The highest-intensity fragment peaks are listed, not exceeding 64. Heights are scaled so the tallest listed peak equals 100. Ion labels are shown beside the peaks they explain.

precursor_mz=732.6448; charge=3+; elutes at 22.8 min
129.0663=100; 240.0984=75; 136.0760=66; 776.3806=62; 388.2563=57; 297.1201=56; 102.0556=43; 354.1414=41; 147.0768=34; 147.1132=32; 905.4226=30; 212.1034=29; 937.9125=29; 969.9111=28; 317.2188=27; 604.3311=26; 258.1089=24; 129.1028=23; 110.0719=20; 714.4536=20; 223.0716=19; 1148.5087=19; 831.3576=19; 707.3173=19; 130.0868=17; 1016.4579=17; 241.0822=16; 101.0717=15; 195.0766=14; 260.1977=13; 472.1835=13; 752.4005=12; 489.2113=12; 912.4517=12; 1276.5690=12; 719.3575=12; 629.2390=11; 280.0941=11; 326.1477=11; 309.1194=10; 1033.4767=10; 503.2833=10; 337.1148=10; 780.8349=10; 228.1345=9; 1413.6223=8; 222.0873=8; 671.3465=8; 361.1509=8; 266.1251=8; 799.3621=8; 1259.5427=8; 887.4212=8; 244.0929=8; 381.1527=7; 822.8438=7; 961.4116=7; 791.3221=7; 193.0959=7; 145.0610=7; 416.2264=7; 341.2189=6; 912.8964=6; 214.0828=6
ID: unknown
Precursor neutral mass: 2194.913 Da

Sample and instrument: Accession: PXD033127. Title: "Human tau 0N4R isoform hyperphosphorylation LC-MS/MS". Source organism: Homo sapiens. Conditions of this sample: material: recombinant tau 0N4R protein; genotype: wild type tau; treatment: PKA then GSK-3beta phosphorylation. Protease used: trypsin. Spectra were acquired on Q Exactive.